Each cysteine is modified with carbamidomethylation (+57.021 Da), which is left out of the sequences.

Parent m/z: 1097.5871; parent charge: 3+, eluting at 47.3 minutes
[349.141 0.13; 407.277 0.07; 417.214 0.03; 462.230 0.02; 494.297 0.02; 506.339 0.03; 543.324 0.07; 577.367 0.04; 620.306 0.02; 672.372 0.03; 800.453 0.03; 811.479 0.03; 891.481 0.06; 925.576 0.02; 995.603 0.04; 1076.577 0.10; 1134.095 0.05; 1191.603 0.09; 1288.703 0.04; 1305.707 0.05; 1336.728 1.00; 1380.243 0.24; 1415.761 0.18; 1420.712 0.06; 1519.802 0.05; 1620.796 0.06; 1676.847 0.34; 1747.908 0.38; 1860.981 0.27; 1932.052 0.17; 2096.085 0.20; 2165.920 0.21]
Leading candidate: ANYLASPPLVVAYALAGTVDIDFEKEPIGTR
Chance of being right: 0.90
Precursor mass error: +4.9 ppm | Bond coverage: 10 of 30 | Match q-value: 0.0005 | Measured neutral mass: 3289.739 Da | Stretches of unproven order: A1-L4, A5-S6, P7-A14, G17-I21, F23-E24, P27-R31
Annotation:
462.230: b4
506.339: internal PPLVV
543.324: y5
620.306: b6
672.372: y6
800.453: y7
1076.577: y9
1191.603: y10
1676.847: y15
1747.908: y16
1860.981: y17

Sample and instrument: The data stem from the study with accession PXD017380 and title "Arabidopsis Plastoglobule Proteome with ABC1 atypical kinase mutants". The sample was obtained from Arabidopsis thaliana. Experimental condition: strain: Col-0; time: 2.5 weeks growth; medium: soil, 16 hour photoperiod. For digestion, trypsin was used. The instrument used was Q Exactive.